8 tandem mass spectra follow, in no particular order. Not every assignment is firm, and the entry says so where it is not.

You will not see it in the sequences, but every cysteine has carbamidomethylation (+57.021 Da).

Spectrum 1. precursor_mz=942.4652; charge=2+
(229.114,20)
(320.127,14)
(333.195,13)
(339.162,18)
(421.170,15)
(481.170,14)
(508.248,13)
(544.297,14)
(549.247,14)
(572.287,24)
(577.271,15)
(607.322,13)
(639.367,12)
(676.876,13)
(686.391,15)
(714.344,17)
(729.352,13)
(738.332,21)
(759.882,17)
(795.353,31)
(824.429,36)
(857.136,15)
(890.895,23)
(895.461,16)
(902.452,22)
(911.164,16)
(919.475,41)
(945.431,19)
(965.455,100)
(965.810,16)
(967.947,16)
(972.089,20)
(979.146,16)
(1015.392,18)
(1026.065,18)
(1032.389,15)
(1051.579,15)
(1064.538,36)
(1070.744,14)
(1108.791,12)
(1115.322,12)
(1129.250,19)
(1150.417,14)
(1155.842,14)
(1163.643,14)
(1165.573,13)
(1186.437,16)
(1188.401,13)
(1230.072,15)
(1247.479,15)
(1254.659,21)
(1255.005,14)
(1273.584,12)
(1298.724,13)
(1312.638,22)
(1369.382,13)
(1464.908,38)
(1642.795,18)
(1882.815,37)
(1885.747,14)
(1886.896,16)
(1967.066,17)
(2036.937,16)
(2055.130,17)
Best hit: GQICIFTVGIGDDVDFK
Match probability: 0.90
Close rivals: nothing close
Modifications: only the fixed ones | Elemental formula: C84H130N20O27S | Cleavages seen: 6 of 16 | Species: Mus musculus
Peak assignments: y6 (738.332), y7 (795.353), y9 (965.455), y10 (1064.538), y11 (1165.573), y12 (1312.638), b5 (572.287), b8 (919.475), b8-NH3 (902.452)

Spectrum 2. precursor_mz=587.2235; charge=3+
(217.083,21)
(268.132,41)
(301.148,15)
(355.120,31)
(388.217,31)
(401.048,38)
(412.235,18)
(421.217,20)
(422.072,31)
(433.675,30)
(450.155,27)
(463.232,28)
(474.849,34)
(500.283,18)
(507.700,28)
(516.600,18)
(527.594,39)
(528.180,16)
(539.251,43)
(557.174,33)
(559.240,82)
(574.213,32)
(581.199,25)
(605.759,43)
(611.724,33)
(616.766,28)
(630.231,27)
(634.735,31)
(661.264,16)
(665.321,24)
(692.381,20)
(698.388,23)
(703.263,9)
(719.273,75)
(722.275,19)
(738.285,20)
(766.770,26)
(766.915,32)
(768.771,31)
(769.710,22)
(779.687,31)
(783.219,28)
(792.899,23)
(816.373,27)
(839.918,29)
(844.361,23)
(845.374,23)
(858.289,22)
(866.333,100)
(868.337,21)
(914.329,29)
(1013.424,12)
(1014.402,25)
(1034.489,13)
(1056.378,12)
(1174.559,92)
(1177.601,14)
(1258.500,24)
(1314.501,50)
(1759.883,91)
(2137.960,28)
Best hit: EVGCGDEFFCSHCR
Match probability: 0.90
Close rivals: nothing close
Modifications: only the fixed ones | Elemental formula: C71H102N22O25S3 | Cleavages seen: 4 of 13 | Species: Mus musculus
Peak assignments: y4 (559.240), y5 (719.273), y6 (866.333), y6^2 (433.675), y10 (1314.501), b3-H2O (268.132)

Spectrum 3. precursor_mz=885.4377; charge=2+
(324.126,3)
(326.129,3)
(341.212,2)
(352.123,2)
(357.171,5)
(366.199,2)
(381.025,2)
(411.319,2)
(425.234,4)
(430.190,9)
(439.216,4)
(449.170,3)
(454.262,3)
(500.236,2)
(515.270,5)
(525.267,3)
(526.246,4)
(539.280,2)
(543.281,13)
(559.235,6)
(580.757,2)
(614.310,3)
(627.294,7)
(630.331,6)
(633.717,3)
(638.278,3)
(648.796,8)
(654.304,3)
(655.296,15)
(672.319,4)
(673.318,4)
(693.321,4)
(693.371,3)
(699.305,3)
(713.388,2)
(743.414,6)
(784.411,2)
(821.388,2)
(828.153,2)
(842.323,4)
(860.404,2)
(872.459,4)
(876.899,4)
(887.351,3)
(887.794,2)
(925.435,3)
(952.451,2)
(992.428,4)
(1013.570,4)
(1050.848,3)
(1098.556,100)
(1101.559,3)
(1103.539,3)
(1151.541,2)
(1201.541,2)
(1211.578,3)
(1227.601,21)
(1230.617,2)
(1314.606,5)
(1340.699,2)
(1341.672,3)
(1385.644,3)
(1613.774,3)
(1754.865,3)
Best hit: DSLNLEPEEIQQQAR
Match probability: 0.99
Close rivals: nothing close
Modifications: none | Elemental formula: C73H120N22O29 | Cleavages seen: 7 of 14 | Species: Mus musculus
Peak assignments: y5 (630.331), y6 (743.414), y7 (872.459), y9 (1098.556), y10 (1227.601), y10^2 (614.310), y11 (1340.699), y13^2 (784.411), b4 (430.190), b5 (543.281), b6 (672.319), b5-H2O (525.267), b5-NH3 (526.246), b6-H2O (654.304), b6-NH3 (655.296), EEIQ internal (500.236)

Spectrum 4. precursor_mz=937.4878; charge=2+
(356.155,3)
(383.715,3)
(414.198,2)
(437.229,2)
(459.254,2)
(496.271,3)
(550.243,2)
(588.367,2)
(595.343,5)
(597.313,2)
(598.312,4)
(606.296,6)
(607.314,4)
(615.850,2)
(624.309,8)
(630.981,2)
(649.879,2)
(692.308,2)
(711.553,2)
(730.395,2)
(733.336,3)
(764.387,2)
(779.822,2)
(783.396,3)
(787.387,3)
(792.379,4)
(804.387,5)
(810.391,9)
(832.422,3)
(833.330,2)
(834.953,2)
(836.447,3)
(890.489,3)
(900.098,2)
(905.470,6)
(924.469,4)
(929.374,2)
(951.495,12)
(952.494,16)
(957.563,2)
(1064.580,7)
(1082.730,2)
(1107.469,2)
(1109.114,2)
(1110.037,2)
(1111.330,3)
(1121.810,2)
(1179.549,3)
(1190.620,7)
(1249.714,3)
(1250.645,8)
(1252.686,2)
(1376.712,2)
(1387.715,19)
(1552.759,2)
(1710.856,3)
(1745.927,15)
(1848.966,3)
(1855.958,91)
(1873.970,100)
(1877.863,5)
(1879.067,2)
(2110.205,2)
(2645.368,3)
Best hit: EPFLHWLPCVFSTIK
Match probability: 0.90
Close rivals: nothing close
Modifications: only the fixed ones | Elemental formula: C91H132N20O21S | Cleavages seen: 5 of 14 | Species: Mus musculus
Peak assignments: y5 (595.343), y8 (951.495), y9 (1064.580), y11 (1387.715), b5 (624.309), b6 (810.391), b3-H2O (356.155), b5-H2O (606.296), b6-H2O (792.379), b7-H2O (905.470), precursor (1873.970), LHW internal (437.229), PCVFST internal (692.308)

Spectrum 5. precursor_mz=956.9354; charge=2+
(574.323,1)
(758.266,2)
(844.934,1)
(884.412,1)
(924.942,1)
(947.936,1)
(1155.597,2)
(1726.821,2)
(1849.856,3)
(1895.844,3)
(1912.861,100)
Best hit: CM[Oxidation]AQNHPGVNVDELGQK
Match probability: 0.60
Close rivals: nothing close
Peak assignments: y5 (574.323), y11 (1155.597), b6 (758.266), precursor-CH4SO^2 (924.942), precursor-H2O^2 (947.936), precursor (1912.861)

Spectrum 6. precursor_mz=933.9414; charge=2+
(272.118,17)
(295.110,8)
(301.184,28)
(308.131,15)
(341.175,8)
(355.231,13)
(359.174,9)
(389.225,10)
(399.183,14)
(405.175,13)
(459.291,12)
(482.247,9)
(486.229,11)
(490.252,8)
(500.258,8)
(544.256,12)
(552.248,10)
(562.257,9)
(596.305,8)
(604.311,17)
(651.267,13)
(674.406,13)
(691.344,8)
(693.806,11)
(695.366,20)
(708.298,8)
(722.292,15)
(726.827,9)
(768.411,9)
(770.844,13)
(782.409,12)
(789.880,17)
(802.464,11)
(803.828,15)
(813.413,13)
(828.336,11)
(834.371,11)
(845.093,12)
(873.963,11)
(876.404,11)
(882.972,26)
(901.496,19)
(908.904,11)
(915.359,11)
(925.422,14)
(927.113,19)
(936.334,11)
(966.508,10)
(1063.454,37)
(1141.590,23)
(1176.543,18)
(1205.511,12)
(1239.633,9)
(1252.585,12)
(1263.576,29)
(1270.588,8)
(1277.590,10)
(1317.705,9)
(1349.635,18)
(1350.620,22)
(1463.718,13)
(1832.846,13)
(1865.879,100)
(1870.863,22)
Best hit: FQQSLSIINNCANSDR
Match probability: 0.90
Close rivals: nothing close
Modifications: only the fixed ones | Elemental formula: C76H123N25O28S | Cleavages seen: 5 of 15 | Species: Mus musculus
Peak assignments: y5 (562.257), y6 (722.292), y9 (1063.454), y10 (1176.543), y11 (1263.576), b5 (604.311), b6 (691.344), y3-H2O (359.174), y5-H2O (544.256), precursor-NH3^2 (925.422)

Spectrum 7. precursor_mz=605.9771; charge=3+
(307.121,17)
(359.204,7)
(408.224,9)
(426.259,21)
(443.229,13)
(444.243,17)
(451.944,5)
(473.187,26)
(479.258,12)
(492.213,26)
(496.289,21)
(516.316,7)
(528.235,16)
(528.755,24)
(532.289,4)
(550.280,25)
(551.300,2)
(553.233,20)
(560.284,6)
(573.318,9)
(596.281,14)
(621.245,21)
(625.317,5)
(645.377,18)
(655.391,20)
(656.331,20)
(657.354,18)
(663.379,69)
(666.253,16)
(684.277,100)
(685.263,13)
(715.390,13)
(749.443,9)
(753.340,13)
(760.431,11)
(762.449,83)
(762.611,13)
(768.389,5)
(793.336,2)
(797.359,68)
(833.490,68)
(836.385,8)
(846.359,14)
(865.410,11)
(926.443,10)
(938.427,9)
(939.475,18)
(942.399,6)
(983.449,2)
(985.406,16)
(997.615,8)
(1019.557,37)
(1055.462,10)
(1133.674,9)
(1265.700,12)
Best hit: HNATEMIWAVLAAFNK
Match probability: 0.99
Close rivals: nothing close
Modifications: none | Elemental formula: C83H126N22O22S | Cleavages seen: 8 of 15 | Species: Mus musculus
Peak assignments: y3 (408.224), y4 (479.258), y6 (663.379), y7 (762.449), y8 (833.490), y9 (1019.557), b5 (553.233), b6 (684.277), b7 (797.359), b8 (983.449), b11-NH3^2 (625.317)

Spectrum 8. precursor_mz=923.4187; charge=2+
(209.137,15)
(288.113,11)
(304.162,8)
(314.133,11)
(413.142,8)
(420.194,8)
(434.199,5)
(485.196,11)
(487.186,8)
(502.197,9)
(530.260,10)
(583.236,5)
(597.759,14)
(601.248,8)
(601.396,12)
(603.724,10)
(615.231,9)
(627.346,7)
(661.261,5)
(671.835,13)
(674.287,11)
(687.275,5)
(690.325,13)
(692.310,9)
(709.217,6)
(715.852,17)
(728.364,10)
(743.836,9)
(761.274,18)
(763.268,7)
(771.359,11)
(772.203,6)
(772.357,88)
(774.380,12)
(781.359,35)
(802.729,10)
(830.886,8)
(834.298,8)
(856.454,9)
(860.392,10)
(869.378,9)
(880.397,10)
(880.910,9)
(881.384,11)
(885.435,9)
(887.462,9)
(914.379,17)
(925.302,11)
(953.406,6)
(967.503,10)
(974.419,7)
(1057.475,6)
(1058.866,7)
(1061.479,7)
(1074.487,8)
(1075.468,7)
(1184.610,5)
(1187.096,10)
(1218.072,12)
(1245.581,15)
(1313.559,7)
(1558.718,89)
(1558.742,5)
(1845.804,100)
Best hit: DATPESCSLLPQNEER
Match probability: 0.90
Close rivals: nothing close
Modifications: only the fixed ones | Elemental formula: C74H120N22O31S | Cleavages seen: 6 of 15 | Species: Mus musculus
Peak assignments: y2 (304.162), y6 (772.357), y7 (885.435), y10 (1245.581), y13 (1558.718), b3 (288.113), b6 (601.248), b7 (761.274), b10 (1074.487), y13-NH3^2 (771.359), b6-H2O (583.236), PES internal (314.133)

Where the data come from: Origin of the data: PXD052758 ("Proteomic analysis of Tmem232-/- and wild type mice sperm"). Sample: Mus musculus. Digest: trypsin. Instrument for these spectra: timsTOF Pro. Peaks come from MaxQuant's processed lists, in which most multiply charged fragments are given as 1+.